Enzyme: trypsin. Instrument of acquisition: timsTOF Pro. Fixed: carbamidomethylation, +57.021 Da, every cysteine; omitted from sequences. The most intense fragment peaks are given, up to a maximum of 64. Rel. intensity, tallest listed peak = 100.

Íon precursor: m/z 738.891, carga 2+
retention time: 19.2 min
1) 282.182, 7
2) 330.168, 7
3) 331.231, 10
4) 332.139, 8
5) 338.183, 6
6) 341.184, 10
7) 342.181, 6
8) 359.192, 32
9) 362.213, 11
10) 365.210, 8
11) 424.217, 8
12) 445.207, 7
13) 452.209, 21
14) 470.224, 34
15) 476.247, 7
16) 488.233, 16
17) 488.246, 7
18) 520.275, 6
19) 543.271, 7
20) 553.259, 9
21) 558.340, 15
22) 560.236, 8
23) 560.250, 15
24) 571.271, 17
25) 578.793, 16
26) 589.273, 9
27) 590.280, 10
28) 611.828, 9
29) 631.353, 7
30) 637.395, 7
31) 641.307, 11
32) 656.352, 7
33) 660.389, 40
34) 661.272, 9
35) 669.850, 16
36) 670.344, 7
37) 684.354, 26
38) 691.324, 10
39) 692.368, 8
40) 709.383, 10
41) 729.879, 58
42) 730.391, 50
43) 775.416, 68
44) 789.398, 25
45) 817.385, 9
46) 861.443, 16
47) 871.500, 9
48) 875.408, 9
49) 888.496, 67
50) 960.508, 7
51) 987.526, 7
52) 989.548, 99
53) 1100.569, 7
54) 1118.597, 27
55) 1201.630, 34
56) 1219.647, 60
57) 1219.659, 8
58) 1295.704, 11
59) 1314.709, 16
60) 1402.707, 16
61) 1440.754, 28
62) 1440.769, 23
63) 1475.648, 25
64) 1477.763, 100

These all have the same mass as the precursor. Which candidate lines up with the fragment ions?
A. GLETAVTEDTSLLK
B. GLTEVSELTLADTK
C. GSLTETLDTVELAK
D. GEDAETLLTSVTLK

C - GSLTETLDTVELAK.

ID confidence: confident, 99%
Fragment annotation: 331.23 -> y3; 341.18 -> b4-H2O; 359.19 -> b4; 470.22 -> b5-H2O; 488.23 -> b5; 571.27 -> b6-H2O; 589.27 -> b6; 660.39 -> y6; 684.35 -> b7-H2O; 729.88 -> precursor-H2O^2+; 730.39 -> precursor-NH3^2+; 775.42 -> y7; 789.40 -> a8; 817.39 -> b8; 888.50 -> y8; 989.55 -> y9; 1100.57 -> y10-H2O; 1118.60 -> y10; 1201.63 -> y11-H2O; 1219.65 -> y11; 1314.71 -> y12-H2O; 1402.71 -> y13-NH3